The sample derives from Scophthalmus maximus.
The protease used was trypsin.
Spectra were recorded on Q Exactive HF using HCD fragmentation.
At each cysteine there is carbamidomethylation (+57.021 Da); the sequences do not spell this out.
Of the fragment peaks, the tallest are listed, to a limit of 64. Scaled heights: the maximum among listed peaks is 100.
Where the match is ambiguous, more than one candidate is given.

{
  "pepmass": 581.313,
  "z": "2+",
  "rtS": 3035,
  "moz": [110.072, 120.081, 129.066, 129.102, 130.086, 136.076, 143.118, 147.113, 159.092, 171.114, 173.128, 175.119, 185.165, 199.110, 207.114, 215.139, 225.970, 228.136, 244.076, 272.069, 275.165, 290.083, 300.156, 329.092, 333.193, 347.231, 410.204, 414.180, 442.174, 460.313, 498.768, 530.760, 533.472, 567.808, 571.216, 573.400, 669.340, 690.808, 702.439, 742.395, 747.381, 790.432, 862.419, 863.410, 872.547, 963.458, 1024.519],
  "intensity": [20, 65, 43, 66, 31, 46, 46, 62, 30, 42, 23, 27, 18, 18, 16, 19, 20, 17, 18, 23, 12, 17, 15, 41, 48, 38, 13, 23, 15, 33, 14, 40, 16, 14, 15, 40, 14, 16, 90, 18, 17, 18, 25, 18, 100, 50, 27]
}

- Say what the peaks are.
  y1 +K at 147.113, y3 +SL at 347.231, y4 +L at 460.313, y5 +I at 573.400, y6 +E at 702.439, y8 +GI at 872.547, b2 +EC at 290.083, y1-18 at 129.102, y1-17 at 130.086, b2-18 at 272.069, b3-18 at 329.092, b4-18 at 442.174, b5-18 at 571.216, int(GIE) at 300.156

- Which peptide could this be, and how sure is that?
  ECGIEILSLK
Confidence in the match: very strong
Other contenders: none

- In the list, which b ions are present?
  b2.

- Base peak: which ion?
  m/z 872.547 is assigned as y8, that is, the last 8 residues (GIEILSLK), charge 1+.

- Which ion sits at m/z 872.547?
  The ion y8 gives the peak at m/z 872.547; it corresponds to the last 8 residues (GIEILSLK), charge 1+.